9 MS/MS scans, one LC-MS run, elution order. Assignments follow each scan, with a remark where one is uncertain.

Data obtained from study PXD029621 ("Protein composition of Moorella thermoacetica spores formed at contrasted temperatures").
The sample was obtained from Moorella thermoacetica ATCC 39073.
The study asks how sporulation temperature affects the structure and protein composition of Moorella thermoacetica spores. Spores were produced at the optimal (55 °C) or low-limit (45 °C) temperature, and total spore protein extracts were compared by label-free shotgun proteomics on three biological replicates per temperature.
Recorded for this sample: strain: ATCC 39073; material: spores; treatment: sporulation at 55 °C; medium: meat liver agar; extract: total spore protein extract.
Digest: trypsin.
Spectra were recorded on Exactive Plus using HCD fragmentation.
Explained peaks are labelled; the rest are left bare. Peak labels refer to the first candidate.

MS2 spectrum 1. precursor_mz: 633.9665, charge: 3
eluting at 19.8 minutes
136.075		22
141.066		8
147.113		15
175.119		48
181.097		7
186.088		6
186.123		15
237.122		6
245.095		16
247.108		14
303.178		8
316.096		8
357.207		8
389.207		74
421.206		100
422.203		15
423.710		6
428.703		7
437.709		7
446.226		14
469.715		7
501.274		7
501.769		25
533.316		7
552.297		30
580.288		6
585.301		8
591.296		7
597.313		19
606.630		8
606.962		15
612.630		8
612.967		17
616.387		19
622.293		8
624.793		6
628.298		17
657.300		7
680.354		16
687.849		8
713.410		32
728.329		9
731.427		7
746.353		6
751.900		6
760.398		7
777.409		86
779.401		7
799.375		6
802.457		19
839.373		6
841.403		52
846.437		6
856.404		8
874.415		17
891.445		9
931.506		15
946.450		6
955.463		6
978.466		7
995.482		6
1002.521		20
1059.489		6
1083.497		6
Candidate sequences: no peptide assigned

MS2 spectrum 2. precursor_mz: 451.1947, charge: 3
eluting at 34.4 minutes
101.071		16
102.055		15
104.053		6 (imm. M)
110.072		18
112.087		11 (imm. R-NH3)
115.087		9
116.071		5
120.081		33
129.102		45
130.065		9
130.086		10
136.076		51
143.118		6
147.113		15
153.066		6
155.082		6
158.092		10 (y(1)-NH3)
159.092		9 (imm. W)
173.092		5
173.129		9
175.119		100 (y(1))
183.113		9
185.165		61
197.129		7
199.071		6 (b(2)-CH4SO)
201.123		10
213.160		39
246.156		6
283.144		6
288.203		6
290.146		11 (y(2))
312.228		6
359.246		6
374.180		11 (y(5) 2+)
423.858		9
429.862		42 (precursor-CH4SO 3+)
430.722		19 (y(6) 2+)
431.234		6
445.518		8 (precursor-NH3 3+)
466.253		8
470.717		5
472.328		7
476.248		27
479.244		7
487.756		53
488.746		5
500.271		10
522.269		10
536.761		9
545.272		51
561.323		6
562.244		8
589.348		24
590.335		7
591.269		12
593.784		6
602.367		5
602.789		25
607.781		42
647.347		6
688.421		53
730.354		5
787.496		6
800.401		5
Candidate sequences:
* M(ox)DDNLRDWDR, 55%

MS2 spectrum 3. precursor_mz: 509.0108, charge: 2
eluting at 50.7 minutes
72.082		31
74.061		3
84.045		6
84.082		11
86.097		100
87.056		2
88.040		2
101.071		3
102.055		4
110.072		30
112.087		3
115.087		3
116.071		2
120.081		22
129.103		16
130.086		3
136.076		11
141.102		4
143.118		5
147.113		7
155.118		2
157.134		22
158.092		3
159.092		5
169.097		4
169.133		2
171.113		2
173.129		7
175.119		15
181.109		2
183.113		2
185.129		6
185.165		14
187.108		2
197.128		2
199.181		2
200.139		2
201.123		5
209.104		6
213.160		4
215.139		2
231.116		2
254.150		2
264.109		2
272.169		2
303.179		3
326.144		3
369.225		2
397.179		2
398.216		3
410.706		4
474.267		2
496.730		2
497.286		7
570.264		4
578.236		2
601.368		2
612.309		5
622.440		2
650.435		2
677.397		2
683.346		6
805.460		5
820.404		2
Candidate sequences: no reliable match

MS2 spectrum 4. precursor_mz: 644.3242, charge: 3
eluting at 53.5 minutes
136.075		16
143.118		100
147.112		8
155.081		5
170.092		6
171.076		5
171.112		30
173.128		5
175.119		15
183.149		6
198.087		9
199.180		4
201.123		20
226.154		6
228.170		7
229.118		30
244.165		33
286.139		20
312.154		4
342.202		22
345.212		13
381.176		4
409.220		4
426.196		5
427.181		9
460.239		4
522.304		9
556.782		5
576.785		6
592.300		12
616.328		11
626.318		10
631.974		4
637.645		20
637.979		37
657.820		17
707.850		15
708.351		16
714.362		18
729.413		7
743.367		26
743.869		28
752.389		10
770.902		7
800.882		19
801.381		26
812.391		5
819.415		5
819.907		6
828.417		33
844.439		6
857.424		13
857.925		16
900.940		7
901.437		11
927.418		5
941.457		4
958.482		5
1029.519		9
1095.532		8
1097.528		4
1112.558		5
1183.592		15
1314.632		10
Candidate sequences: unknown

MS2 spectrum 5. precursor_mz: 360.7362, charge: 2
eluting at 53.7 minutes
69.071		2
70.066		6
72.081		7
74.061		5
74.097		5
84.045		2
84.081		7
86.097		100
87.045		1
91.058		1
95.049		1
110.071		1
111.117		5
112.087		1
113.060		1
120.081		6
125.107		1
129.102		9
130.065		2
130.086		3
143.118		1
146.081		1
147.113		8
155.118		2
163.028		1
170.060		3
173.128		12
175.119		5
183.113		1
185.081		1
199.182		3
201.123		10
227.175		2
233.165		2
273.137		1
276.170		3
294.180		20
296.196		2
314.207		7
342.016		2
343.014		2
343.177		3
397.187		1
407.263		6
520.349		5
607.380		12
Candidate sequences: no reliable match

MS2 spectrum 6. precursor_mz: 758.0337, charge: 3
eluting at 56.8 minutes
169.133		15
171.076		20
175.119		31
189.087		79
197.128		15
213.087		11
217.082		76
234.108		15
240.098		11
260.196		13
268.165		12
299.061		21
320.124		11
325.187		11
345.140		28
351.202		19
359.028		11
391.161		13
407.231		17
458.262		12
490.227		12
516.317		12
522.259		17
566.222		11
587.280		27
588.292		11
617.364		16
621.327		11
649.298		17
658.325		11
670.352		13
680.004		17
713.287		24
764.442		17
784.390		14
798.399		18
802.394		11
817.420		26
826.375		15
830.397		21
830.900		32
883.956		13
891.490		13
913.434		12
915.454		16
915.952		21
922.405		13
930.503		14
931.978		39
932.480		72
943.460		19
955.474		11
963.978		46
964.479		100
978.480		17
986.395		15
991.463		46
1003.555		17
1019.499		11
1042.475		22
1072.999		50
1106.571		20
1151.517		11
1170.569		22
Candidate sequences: unassigned

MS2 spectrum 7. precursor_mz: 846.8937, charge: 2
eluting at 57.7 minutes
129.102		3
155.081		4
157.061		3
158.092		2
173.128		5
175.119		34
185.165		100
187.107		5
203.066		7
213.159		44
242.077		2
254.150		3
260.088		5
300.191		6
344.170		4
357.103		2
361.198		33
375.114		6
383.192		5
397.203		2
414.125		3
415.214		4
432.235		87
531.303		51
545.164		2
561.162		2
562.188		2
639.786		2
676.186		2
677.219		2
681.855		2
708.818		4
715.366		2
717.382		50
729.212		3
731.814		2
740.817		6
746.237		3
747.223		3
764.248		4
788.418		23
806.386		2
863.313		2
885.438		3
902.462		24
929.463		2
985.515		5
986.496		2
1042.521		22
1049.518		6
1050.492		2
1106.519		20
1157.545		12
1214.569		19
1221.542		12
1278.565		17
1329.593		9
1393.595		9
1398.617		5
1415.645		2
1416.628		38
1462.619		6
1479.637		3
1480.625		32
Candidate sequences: no peptide assigned

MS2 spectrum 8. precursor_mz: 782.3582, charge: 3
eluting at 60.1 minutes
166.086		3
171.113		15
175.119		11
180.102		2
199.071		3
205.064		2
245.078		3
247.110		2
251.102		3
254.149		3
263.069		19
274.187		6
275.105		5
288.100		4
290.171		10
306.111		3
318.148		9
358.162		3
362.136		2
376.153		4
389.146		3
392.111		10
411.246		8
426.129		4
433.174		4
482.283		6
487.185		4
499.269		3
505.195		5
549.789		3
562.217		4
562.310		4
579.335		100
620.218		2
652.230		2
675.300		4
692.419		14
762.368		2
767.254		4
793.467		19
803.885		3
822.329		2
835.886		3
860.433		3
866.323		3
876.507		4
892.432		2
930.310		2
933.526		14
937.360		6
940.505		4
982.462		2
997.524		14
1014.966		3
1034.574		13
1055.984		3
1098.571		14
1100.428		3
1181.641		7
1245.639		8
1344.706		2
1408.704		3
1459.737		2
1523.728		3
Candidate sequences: unassigned

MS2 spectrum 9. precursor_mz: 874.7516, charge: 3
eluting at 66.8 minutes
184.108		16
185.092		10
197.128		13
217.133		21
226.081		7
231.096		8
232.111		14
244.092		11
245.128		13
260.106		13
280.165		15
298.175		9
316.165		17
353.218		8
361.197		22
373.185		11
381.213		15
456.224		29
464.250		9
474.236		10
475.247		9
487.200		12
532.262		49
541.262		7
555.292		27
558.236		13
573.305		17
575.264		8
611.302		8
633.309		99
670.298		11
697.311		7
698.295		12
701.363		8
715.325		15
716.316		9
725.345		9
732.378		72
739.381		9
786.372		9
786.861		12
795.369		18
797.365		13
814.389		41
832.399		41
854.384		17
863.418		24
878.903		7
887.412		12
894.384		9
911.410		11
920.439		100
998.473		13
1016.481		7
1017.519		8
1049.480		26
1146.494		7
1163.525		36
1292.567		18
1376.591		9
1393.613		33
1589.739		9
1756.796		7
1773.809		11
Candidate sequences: none found